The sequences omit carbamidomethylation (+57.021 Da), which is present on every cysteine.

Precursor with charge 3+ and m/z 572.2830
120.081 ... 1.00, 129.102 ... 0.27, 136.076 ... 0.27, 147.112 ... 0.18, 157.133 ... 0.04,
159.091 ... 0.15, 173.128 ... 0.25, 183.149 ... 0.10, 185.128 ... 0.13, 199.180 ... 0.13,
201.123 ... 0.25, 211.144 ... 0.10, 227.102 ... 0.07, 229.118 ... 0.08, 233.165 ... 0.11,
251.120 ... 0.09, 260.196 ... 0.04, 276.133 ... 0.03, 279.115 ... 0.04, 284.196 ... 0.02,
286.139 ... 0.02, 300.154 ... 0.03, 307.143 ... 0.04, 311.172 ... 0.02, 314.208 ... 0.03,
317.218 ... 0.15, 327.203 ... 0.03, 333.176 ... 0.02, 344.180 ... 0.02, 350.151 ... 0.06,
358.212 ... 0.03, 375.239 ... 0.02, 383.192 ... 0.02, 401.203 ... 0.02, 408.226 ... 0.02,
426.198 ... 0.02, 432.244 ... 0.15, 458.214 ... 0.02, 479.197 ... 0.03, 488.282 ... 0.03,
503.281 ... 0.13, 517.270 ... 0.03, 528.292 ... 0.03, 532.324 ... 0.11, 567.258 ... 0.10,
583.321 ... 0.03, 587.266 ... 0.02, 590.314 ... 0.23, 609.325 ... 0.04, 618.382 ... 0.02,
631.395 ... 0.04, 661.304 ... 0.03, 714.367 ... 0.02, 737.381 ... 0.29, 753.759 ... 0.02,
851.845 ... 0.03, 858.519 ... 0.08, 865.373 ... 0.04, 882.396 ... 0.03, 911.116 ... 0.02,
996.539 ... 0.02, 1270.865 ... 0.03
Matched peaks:
* 147.112 = y1
* 260.196 = y2
* 317.218 = y3
* 432.244 = y4
* 503.281 = y5
* 590.314 = y6
* 737.381 = y7
* 279.115 = b2
* 350.151 = b3
* 479.197 = b4
* 865.373 = b8
* 129.102 = y1-H2O
* 661.304 = b6-H2O
* 251.120 = a2
* 173.128 = internal TV-CO
* 201.123 = internal TV
* 229.118 = internal DI
* 286.139 = internal VAD
* 300.154 = internal ADI
* 401.203 = internal AETV
* 120.081 = immonium F
Top candidate: MFAETVADIFSAN(+0.98)GIK
Match confidence: secure, 99%
Elemental formula: C77H119N17O25S | Calculated mass: 1713.8284 Da | Matched intensity: 61% | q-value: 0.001 | Neutral mass: 1713.827 Da | Stretches of unproven order: M1-F2, T5-D8

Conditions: The digest was prepared with trypsin. Tandem mass spectra were obtained on Q Exactive HF.